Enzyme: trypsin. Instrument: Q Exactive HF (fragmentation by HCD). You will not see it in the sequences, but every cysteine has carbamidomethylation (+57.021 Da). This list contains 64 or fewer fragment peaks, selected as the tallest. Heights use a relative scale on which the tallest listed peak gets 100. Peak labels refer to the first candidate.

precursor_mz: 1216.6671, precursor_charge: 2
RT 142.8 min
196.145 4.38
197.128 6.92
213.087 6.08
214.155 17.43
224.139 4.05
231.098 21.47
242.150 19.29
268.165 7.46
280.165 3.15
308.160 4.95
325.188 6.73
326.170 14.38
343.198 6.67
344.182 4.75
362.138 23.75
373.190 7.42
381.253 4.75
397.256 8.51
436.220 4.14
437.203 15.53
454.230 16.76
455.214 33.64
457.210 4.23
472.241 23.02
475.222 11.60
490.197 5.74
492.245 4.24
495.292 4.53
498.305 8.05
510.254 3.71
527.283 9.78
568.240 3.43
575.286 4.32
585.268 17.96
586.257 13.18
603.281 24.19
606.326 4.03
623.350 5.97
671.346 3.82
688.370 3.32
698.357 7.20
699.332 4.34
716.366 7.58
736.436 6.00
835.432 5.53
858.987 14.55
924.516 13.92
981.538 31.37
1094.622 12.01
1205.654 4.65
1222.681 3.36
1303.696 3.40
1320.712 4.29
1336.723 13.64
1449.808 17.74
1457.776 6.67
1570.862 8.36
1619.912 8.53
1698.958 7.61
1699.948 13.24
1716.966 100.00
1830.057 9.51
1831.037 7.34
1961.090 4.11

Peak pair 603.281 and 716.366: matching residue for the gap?
The separation is 113.085, consistent with leucine or isoleucine (L/I) at residue mass 113.084.

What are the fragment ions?
397.26: y3 +HLK
498.31: y4 +T
924.52: y8
981.54: y9 +G
1094.62: y10 +L
1222.68: y11 +Q
1336.72: y12 +N
1449.81: y13 +L
1619.91: y15 +GI
1716.97: y16 +P
858.99: y16^2
1830.06: y17 +L
1961.09: y18 +M
242.15: b2 +QI
343.20: b3 +T
472.24: b4 +E
603.28: b5 +M
716.37: b6 +L
1205.65: y11-NH3
1698.96: y16-H2O
1699.95: y16-NH3
224.14: b2-H2O
325.19: b3-H2O
326.17: b3-NH3
454.23: b4-H2O
455.21: b4-NH3
585.27: b5-H2O
586.26: b5-NH3
698.36: b6-H2O
699.33: b6-NH3
214.16: a2
575.29: a5
688.37: a6
213.09: internal TE-H2O
231.10: internal TE
268.17: internal LPG
344.18: internal ITE
362.14: internal TEM
381.25: internal LPGI
475.22: internal ITEM
495.29: internal PGILN
623.35: internal PGILNQ

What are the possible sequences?
#1 QITEMLPGILNQLGPESLTHLK (prob. 99%)

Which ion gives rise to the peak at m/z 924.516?
The identity of the m/z 924.516 peak is y8: the last 8 residues (PESLTHLK), charge 1+.

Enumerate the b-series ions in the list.
b2, b3, b4, b5 and b6.